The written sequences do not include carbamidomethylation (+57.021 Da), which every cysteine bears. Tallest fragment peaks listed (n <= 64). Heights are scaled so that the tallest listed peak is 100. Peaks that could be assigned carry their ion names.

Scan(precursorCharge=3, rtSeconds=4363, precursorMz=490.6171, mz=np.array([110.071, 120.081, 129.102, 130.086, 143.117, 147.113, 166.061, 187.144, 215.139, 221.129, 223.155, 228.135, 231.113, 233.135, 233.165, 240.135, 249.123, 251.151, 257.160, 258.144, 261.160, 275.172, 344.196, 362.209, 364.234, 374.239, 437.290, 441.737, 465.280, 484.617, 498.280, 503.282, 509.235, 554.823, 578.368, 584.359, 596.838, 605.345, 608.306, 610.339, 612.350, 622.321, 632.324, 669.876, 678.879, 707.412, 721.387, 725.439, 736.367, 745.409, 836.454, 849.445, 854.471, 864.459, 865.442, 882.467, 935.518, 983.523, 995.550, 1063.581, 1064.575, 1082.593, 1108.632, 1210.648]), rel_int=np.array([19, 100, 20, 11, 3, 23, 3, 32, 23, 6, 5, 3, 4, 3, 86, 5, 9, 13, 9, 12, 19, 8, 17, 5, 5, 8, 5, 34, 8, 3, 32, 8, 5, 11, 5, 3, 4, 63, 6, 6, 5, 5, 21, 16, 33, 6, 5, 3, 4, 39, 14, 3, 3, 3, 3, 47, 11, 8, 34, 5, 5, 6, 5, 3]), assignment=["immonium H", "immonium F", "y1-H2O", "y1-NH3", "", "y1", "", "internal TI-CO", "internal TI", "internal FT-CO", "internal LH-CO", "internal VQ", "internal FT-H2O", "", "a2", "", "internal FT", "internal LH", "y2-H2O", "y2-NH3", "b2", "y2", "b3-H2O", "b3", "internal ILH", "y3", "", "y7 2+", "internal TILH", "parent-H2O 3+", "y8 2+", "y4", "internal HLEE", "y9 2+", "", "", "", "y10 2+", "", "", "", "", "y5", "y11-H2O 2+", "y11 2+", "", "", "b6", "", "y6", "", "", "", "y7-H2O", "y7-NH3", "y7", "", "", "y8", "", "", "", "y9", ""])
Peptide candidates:
- LFTILHLEEVQK, 0.99
PTMs: none
Calculated mass: 1468.8290 Da
Bond coverage: 11 of 11
Measured neutral mass: 1468.829 Da

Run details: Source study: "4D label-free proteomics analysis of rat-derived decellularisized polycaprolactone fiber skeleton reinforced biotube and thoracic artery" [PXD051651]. The specimen is from Rattus norvegicus. Sample conditions: material: decellularized polycaprolactone fiber reinforced biotube. Protein digestion was performed with trypsin. Note that the data were acquired on Orbitrap Fusion with HCD fragmentation.